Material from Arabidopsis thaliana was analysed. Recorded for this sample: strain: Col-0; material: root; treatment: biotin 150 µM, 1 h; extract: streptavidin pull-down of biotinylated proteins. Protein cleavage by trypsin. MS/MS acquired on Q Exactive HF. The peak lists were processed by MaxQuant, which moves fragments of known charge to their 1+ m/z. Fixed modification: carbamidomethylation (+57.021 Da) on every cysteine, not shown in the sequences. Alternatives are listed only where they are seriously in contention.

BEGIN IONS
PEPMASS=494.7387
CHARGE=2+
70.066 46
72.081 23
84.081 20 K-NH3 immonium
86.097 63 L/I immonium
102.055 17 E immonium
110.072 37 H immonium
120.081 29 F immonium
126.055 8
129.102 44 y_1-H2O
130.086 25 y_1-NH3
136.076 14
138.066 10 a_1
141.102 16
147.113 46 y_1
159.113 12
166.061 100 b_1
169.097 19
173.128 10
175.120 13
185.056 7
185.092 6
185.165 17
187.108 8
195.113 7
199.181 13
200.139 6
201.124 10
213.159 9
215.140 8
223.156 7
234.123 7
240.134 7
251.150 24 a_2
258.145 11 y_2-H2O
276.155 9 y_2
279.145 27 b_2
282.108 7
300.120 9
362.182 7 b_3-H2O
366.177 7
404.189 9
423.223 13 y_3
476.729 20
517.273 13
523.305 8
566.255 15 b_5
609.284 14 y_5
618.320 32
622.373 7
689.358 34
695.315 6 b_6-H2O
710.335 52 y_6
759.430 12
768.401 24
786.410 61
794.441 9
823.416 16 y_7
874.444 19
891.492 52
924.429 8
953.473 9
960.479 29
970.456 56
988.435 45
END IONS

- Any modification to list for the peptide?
  Yes - formylation on the N-terminus.

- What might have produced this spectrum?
  [Formyl]-HLTGEFEK, probability 90%

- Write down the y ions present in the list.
  y1, y2, y3, y5, y6 and y7.

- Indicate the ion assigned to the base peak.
  At m/z 166.061: b_1, corresponding to the first residue (H), charge 1+.